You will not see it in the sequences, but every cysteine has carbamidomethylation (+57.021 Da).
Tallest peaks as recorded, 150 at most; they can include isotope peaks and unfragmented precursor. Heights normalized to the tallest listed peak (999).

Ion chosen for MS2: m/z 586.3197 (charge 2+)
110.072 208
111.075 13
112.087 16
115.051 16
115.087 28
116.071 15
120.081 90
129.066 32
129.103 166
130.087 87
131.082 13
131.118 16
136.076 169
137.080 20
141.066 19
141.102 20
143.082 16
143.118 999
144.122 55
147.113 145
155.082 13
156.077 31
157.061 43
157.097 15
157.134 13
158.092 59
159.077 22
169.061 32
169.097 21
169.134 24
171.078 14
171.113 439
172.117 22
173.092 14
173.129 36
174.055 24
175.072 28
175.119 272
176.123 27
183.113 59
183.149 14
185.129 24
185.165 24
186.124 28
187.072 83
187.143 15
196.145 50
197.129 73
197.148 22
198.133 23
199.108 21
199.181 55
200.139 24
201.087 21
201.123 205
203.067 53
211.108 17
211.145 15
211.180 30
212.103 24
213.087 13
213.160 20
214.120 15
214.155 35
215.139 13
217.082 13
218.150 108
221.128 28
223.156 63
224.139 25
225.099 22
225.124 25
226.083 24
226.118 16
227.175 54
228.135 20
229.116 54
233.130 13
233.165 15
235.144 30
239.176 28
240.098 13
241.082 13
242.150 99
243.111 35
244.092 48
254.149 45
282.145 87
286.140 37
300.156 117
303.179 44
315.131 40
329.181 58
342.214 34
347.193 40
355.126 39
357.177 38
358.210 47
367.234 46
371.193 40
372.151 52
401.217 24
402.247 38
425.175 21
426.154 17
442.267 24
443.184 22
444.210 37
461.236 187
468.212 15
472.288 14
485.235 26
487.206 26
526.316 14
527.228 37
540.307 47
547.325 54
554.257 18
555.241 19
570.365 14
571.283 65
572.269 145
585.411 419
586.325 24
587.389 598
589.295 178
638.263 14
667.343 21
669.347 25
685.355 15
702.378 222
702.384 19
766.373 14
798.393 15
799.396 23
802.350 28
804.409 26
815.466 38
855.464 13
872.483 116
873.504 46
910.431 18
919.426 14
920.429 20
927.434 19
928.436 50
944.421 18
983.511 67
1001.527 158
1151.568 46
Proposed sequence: AVEGLIQNEAK
P(correct): 99%
Mods: none
Calculated mass: 1170.6245 Da
Cleavages seen: 9 of 10
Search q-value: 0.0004
Ion assignments: 147.113 [y1]; 218.150 [y2]; 347.193 [y3]; 461.236 [y4]; 589.295 [y5]; 702.378 [y6]; 815.466 [y7]; 872.483 [y8]; 1001.527 [y9]; 171.113 [b2]; 300.156 [b3]; 357.177 [b4]; 129.103 [y1-H2O]; 130.087 [y1-NH3]; 200.139 [y2-H2O]; 201.123 [y2-NH3]; 329.181 [y3-H2O]; 444.210 [y4-NH3]; 571.283 [y5-H2O]; 572.269 [y5-NH3]; 685.355 [y6-NH3]; 855.464 [y8-NH3]; 983.511 [y9-H2O]; 282.145 [b3-H2O]; 143.118 [a2]; 159.077 [internal EG-CO]; 169.061 [internal EG-H2O]; 173.092 [internal EA-CO]; 187.072 [internal EG]; 199.181 [internal LI-CO]; 201.087 [internal EA]; 214.155 [internal IQ-CO]; 226.083 [internal NE-H2O]; 227.175 [internal LI]; 242.150 [internal IQ]; 243.111 [internal QN]; 244.092 [internal NE]; 286.140 [internal VEG]; 315.131 [internal NEA]; 372.151 [internal QNE]; 485.235 [internal IQNE]; 144.122 [a2 M+1]; 172.117 [b2 M+1]

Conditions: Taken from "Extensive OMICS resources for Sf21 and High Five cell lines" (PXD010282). Organisms in this study: Spodoptera frugiperda and Trichoplusia ni. Recorded for this sample: strain: Sf21; material: cells; extract: tryptic peptides, high pH reversed-phase prefractionated; method: MaxQuant Andromeda peak list, HCD FTMS. Proteolysis: trypsin. Multiply charged fragments may be listed at their singly charged m/z, since the data were charge-deconvoluted.